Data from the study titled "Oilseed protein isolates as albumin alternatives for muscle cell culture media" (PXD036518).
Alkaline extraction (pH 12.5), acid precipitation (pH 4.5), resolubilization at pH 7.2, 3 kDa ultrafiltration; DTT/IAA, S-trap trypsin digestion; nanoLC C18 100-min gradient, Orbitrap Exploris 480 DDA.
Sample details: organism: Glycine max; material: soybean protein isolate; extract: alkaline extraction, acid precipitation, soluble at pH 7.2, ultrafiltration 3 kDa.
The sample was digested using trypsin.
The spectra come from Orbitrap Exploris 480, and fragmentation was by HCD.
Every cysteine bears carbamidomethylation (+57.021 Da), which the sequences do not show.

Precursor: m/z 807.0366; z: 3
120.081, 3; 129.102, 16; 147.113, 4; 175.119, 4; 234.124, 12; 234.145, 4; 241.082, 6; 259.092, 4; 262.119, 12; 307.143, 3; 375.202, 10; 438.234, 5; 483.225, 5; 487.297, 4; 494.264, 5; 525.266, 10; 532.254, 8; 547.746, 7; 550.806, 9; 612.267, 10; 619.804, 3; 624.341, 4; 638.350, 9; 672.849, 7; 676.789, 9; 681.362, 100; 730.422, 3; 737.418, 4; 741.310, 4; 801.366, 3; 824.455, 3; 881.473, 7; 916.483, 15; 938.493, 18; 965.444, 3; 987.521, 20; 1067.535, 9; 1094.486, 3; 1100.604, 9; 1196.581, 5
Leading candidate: KQ[+0.9840]GQHQQEEEEEGGSVLSGFSK
Reliability: 30%
Close rivals: KQGQHQ[+0.9840]QEEEEEGGSVLSGFSK, probability 25%; KQGQ[+0.9840]HQQEEEEEGGSVLSGFSK, probability 20%; KQGQHQQ[+0.9840]EEEEEGGSVLSGFSK, probability 20%
The peaks do not settle the modification site.
Peak annotations (top candidate): y1 147.11 | y2 234.15 | y4 438.23 | y5 525.27 | y6 638.35 | y7 737.42 | y8 824.46 | y9 881.47 | y10 938.49 | y11 1067.54 | y12 1196.58 | b8 965.44 | b8^2+ 483.23 | b9 1094.49 | b9^2+ 547.75 | b10^2+ 612.27 | b11^2+ 676.79 | b12^2+ 741.31 | y1-H2O 129.10 | precursor-NH3^3+ 801.37 | immonium F 120.08